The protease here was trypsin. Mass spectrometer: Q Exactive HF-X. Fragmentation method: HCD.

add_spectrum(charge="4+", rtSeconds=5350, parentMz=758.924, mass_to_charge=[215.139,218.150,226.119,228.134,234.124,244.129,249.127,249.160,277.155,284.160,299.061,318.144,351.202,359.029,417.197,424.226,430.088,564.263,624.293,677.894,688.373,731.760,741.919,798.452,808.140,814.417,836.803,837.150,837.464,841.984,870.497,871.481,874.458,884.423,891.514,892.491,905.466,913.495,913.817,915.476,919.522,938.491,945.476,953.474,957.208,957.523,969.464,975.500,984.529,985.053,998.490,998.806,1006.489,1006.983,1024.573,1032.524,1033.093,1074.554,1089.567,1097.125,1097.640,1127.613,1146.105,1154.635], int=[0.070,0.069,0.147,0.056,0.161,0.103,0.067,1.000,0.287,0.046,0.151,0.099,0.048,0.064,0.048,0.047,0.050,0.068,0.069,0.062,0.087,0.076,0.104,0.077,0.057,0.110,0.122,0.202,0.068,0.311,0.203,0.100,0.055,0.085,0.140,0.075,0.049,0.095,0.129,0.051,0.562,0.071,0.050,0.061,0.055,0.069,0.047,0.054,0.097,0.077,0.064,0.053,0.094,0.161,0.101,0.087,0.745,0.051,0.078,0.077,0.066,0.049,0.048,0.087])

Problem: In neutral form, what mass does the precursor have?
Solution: Result 3031.667 Da; calc: (m/z − 1.00728) × 4.

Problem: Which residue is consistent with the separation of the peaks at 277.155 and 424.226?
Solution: The distance between the peaks is 147.071, which fits the residue mass of phenylalanine (F), 147.068.

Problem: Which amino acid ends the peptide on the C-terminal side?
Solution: Lysine, K.

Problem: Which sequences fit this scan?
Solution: YIFTSLDKPSVVSLQNLIVRDIANQAK - confident, 99%

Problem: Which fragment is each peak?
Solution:
- a2, 249.16
- y19++, 1033.09
- y25+++, 919.52
- y15++, 841.98
- b2, 277.16
- y24+++, 870.50
- y16++, 891.51
- y23+++, 836.80
- y13++, 741.92
- int DK, 244.13
- y19-NH3++, 1024.57
- y21++, 1154.64
- y14++, 798.45
- y20++, 1097.13
- y20+++, 731.76
- y2, 218.15
- y12++, 677.89
- int NL, 228.13
- y26+++, 957.21
- int TSLD, 417.20
- b3, 424.23
- int PSV, 284.16

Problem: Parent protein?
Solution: Rho guanine nucleotide exchange factor 2 (Arhgef2, Q60875), residues 511 to 537.

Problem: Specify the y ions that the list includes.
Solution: y2, y12, y13, y14, y15, y16, y19, y20, y21, y23, y24, y25 and y26.

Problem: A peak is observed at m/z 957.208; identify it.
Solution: m/z 957.208: y26+++, the last 26 residues (IFTSLDKPSVVSLQNLIVRDIANQAK), charge 3+.